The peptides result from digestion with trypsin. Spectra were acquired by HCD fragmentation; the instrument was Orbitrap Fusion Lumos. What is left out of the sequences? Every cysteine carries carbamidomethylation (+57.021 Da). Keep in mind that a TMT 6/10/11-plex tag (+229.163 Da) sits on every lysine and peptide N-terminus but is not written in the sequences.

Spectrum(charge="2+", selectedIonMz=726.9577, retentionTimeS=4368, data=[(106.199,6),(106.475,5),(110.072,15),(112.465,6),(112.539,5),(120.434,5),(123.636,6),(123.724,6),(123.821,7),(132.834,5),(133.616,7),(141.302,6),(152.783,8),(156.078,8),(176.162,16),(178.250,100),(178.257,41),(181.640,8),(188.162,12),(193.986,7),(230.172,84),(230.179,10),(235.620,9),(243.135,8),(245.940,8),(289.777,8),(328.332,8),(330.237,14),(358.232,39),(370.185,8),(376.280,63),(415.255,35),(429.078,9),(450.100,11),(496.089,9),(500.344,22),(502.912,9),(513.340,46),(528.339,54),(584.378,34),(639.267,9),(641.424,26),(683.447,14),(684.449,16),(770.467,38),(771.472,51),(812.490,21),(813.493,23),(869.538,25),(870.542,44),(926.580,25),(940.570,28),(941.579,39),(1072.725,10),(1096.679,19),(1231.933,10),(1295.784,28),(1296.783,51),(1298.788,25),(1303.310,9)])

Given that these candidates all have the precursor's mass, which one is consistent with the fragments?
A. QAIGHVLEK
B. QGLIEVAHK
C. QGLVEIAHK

Best fit: B

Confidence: secure, 99%
Peak labels: 376.280 (y1), 513.340 (y2), 584.378 (y3), 683.447 (y4), 812.490 (y5), 358.232 (b1), 415.255 (b2), 528.339 (b3), 641.424 (b4), 770.467 (b5), 869.538 (b6), 940.570 (b7), 330.237 (a1), 500.344 (a3), 110.072 (imm. H), 230.172 (cleaved tag)